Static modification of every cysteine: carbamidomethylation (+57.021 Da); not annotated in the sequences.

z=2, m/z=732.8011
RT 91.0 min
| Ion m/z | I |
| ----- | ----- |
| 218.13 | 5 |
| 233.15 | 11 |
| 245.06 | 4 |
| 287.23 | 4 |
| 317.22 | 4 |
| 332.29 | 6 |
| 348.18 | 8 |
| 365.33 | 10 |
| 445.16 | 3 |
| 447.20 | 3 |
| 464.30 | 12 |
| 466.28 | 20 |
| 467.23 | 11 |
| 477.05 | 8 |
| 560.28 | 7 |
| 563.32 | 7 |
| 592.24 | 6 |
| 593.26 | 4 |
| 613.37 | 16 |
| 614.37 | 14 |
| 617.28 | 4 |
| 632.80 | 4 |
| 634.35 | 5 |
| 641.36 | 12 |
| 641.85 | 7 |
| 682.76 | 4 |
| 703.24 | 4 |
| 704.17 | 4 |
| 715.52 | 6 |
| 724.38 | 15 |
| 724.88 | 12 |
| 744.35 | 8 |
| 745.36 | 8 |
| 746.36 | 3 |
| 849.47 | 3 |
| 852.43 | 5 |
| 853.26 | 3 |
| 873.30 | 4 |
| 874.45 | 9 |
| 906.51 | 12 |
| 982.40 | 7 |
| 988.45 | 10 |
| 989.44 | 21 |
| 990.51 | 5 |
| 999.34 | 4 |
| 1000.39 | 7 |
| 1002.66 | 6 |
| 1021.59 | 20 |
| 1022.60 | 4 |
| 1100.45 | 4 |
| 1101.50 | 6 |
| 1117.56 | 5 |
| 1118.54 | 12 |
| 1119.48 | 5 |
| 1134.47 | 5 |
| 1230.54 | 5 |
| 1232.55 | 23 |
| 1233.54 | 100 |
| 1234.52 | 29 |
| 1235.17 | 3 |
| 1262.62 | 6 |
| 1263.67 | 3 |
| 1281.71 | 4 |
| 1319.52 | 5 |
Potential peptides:
- TMDEDEMFTFAK - 99%
Modified residues: none; Formula: C63H93N13O23S2; Calculated mass: 1463.5949 Da; Mass error: -4.9 ppm; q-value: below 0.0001
Peak labels:
| m/z | ion |
|---|---|
| 218.13 | y2 |
| 365.33 | y3 |
| 466.28 | y4 |
| 613.37 | y5 |
| 744.35 | y6 |
| 988.45 | y8 |
| 1117.56 | y9 |
| 1232.55 | y10 |
| 233.15 | b2 |
| 477.05 | b4 |
| 592.24 | b5 |
| 852.43 | b7 |
| 999.34 | b8 |
| 703.24 | b6-H2O |
| 853.26 | b7 iso1 |

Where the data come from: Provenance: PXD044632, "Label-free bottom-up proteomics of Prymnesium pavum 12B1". The sample was prepared from Prymnesium parvum. Lyophilized cells lysed in urea/SDS buffer, sonicated, reduced (DTT), alkylated (IAA), trypsin digested; nanoLC C18 (150 mm) 183-min gradient, Orbitrap Fusion positive mode, data-dependent HCD with ion-trap MS2. Experimental condition: strain: 12B1; material: lyophilized cell pellet; extract: tryptic peptides (urea/SDS lysate). Digestion: trypsin. These are CID spectra acquired on Orbitrap Fusion. Fragment m/z values are accurate only to about 0.5.